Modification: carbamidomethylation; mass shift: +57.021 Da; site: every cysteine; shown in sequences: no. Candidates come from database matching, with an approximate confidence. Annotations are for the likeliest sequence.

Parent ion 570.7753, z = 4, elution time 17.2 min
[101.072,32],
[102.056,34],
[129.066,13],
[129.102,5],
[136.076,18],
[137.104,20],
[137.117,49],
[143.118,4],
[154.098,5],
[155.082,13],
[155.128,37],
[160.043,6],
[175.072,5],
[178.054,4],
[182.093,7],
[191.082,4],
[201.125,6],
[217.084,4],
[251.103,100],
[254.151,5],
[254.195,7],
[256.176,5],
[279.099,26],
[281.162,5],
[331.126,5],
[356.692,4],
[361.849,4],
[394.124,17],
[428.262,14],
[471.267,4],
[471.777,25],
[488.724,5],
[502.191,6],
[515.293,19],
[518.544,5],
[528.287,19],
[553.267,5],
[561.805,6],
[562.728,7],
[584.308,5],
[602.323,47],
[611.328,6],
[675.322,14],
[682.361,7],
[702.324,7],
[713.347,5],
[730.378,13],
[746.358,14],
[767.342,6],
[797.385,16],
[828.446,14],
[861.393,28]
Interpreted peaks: 155.128 is y1+ +K(+8.01); 254.195 is y2+ +V; 428.262 is y4+ +SS; 515.293 is y5+ +S; 602.323 is y6+ +S; 730.378 is y7+ +Q; 137.117 is y1-H2O+; 584.308 is y6-H2O+; 713.347 is y7-NH3+; 356.692 is y7-H2O++; 182.093 is b2-H2O+; 281.162 is b3-H2O+; 702.324 is b12-H2O++; 767.342 is b13-NH3++; 101.072 is a1+; 102.056 is imm(E)
Call: QAVEM(+15.99)K(+8.01)NDK(+8.01)SEEEQSSSSVK(+8.01)
Confidence: probable, 90%
Modified residues: oxidation on M5, a heavy SILAC label on K6, a heavy SILAC label on K9 and a heavy SILAC label on K20; Molecular formula: C71[13C]18H150N20[15N]6O40S; Theoretical neutral mass: 2279.0649 Da; Bond coverage: 6 of 19; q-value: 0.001; From protein: Heterogeneous nuclear ribonucleoproteins C1/C2 (HNRNPC, P07910); Location: 224-243; Precursor neutral mass: 2279.072 Da; Residues the ladder does not order: Q1-E13

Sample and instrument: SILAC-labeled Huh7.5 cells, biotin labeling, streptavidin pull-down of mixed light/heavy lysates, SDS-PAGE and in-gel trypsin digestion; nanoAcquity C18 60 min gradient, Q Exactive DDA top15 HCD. Recorded for this sample: organism: Homo sapiens; hepatitis C virus; strain: Huh7.5; material: cell lysate streptavidin pull-down; extract: biotinylated proteins, streptavidin enrichment, in-gel trypsin digest. Digestion: trypsin. The spectra come from Q Exactive, and fragmentation was by HCD.